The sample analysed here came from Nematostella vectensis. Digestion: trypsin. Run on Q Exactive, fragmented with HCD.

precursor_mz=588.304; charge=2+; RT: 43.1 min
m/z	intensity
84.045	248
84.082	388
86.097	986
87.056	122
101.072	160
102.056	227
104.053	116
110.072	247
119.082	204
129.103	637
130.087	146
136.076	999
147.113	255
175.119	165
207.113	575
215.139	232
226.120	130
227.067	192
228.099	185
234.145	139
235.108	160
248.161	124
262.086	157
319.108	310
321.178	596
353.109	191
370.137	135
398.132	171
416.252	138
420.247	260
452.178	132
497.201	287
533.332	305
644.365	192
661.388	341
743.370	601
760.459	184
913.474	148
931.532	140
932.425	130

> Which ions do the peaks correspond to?
y1 +K (147.113), y2 +S (234.145), y3 +S (321.178), y4 +V (420.247), y5 +L (533.332), y6 +Q (661.388), y7 +V (760.459), y9 +GN (931.532), y1-H2O (129.103), y1-NH3 (130.087), y6-NH3 (644.365), b2-H2O (227.067), b4-H2O (398.132), b5-H2O (497.201), a1 (102.056), Imm-E-H2O (84.045), Imm-K-NH3 (84.082), Imm-L/I (86.097), Imm-N (87.056), Imm-Q (101.072)

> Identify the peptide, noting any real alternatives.
  EDGNVQLVSSK (very strong, 99%)

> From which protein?
F-actin-capping protein subunit alpha (NEMVEDRAFT_v1g242138, A7S181), residues 201 to 211; it is shared, with other genes numbering 1.